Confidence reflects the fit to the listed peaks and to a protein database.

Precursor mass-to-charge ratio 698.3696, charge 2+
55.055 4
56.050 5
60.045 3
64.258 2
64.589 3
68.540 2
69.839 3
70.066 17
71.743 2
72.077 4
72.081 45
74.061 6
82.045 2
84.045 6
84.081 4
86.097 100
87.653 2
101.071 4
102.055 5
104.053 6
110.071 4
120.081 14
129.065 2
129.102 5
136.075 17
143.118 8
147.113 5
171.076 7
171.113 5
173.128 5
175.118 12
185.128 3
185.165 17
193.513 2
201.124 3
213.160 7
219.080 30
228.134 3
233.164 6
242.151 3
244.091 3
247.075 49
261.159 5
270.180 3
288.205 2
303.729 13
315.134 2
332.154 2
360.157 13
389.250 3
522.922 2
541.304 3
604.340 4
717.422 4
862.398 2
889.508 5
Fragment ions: Imm-L/I at 86.097; b2+ at 247.075; a2+ at 219.080; Imm-F at 120.081; b3+ at 360.157; y1+ at 175.118; Imm-M at 104.053; Imm-T at 74.061; int(LF-CO) at 233.164; int(LF) at 261.159; y8+ at 889.508; y6+ at 717.422; y5+ at 604.340; y3+ at 389.250; int(LN) at 228.134; y2+ at 288.205
Possible sequences:
* DMLFATLNTTIR, probability 99%
Formula: C61H102N16O19S; Calculated monoisotopic mass: 1394.7228 Da; Precursor error: +1.3 ppm; Cleavages seen: 8 of 11; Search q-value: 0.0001; Organism: Fructobacillus tropaeoli; Residues the ladder does not order: D1-M2, A5-T6, N8-T9

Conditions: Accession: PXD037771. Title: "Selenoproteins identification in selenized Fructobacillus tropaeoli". Organism of origin: Fructobacillus tropaeoli. Sample details: strain: CRL 2034; material: cell-free extract; medium: MRSf; time: 24 h growth; extract: size-exclusion chromatography selenium peak fraction, trypsin digest. Digestion protease: trypsin. Instrument = Q Exactive HF; fragmentation = HCD.